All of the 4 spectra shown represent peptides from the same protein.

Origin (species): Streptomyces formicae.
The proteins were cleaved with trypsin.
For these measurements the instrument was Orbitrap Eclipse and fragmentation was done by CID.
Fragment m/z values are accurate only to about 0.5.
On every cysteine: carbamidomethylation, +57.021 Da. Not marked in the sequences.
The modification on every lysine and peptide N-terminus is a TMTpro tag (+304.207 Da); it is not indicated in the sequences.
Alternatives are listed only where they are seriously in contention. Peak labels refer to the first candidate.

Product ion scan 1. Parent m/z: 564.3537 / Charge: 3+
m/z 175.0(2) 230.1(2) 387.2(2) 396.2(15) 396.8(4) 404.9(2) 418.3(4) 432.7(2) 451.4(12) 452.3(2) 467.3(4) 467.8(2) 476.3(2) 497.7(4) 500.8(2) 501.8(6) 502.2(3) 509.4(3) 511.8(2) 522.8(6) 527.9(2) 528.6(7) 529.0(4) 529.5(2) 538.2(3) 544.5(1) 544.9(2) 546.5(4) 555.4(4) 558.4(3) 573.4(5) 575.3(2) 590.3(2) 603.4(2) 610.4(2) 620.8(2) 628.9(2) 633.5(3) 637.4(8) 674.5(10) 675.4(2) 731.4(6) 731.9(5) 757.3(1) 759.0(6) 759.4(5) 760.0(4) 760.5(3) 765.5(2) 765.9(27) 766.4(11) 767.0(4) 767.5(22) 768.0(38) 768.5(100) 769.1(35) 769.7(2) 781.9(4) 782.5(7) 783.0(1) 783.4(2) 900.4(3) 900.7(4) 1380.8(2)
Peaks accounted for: y4++ = 396.2, y6++ +PE = 509.4, y7++ +A = 544.9, y8++ +G = 573.4, y9++ +Q = 637.4, b1 +L = 418.3, b2 +Q = 546.5, b3 +G = 603.4, b4 +A = 674.5, b6 +PE = 900.4, b9++ +ALK = 759.0, a3 = 575.3, prec-H2O+++ = 558.4, b4 iso1 = 675.4
Peptide call: LQGAPEALKR
Certainty: very high
Other contenders: n/a

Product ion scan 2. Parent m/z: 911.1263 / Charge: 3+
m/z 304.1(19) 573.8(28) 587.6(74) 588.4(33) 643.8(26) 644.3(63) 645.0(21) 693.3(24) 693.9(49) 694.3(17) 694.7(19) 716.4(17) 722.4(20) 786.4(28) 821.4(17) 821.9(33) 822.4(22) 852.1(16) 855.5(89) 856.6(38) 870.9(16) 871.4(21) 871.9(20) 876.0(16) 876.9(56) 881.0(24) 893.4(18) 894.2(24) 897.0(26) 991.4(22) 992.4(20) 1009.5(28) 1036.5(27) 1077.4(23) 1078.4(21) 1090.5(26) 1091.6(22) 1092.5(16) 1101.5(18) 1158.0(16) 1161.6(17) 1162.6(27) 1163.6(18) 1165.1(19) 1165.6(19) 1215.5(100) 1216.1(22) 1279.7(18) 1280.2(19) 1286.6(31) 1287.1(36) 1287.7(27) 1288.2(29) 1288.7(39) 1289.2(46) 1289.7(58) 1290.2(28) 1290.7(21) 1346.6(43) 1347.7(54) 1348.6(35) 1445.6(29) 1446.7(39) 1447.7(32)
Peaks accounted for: y2 +ER = 304.1, y6 = 716.4, y8 +CD = 991.4, y9 +V = 1090.5, y10 +A = 1161.6, y11 +Q = 1289.7, y12 +G = 1346.6, y13 +V = 1445.6, b3 +CWA = 722.4, b6 +ISN = 1036.5, b7++ +H = 587.6, b8 +L = 1286.6, b8++ = 644.3, b9++ +V = 693.3, b11++ +GQ = 786.4, b12++ +A = 821.9, b13++ +V = 871.4, y9 iso1 = 1091.6
Peptide call: CWAISNHLVGQAVCDAIIDER
Certainty: very high
Other contenders: n/a

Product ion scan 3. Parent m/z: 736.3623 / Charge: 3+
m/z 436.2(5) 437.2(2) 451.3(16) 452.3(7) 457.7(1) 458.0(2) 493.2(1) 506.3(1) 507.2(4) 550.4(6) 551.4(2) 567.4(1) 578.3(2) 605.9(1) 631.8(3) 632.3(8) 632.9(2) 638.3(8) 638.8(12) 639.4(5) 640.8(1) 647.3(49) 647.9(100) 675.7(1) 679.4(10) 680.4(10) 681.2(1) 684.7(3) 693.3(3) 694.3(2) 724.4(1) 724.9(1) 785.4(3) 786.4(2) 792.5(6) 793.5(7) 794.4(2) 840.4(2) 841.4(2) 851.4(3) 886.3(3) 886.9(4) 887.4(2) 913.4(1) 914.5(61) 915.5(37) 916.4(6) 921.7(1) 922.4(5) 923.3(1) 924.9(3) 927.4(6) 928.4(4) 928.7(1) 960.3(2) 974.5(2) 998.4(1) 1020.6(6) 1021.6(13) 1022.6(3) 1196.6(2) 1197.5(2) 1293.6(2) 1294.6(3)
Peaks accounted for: y3 +FNR = 436.2, y4 +A = 507.2, y6 +DA = 693.3, y8 +SF = 927.4, y10++ +TA = 550.4, y12 +PP = 1293.6, y12++ = 647.3, b3 +AFD = 638.3, b5 +FE = 914.5, b9-H2O++ = 631.8, y3 iso1 = 437.2, y6 iso1 = 694.3, b5 iso1 = 915.5, y8 iso1 = 928.4
Peptide call: AFDFEPPTASFDAAFNR
Certainty: very high
Other contenders: n/a

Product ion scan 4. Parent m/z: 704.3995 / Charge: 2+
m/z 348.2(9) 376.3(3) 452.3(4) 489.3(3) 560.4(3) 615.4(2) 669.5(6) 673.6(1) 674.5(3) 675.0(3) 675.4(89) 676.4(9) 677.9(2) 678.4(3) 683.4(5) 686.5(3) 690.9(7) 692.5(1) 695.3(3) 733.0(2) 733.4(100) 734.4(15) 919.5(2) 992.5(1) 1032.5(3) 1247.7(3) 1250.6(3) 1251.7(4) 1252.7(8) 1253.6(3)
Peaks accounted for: y7 = 733.4, y9 +AD = 919.5, y10 +L = 1032.5, b1 +A = 376.3, b2 +L = 489.3, b3 +A = 560.4, b4 +D = 675.4, b7 +PGY = 992.5, a1 = 348.2, prec-H2O++ = 695.3, b4 iso1 = 676.4, y7 iso1 = 734.4
Peptide call: ALADPGYLAGR
Certainty: very high
Other contenders: n/a

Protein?
Inosose isomerase (KY5_6930, A0A291QK47).

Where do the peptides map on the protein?
ALADPGYLAGR (46-56), CWAISNHLVGQAVCDAIIDER (67-87), LQGAPEALKR (304-313), AFDFEPPTASFDAAFNR (316-332).

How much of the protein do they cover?
In residues: 59 of 332, or 18%.